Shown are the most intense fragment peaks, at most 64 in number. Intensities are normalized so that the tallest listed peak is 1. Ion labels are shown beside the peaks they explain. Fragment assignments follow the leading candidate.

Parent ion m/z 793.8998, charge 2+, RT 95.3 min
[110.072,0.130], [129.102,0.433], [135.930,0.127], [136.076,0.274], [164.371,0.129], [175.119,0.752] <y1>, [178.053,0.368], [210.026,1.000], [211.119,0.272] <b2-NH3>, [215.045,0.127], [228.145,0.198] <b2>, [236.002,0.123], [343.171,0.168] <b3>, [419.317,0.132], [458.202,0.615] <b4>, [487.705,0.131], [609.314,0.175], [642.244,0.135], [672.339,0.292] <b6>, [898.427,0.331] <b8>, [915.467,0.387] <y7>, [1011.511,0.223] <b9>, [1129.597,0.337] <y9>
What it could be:
* ARDDTIPEIQWSR, 0.99
Elemental formula: C68H107N21O23
Monoisotopic mass: 1585.7849 Da
Mass error: +0.1 ppm
Share of listed intensity explained: 52%
Bonds covered: 7 of 12
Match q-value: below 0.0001
Protein's organism: Leishmania tarentolae
Precursor neutral mass: 1585.785 Da

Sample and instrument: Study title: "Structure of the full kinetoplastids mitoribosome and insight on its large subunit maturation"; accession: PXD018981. Organisms in this study: Leishmania tarentolae and Trypanosoma cruzi cruzi. Proteins were proteolysed with trypsin. Tandem mass spectra were obtained on Q Exactive by means of HCD fragmentation.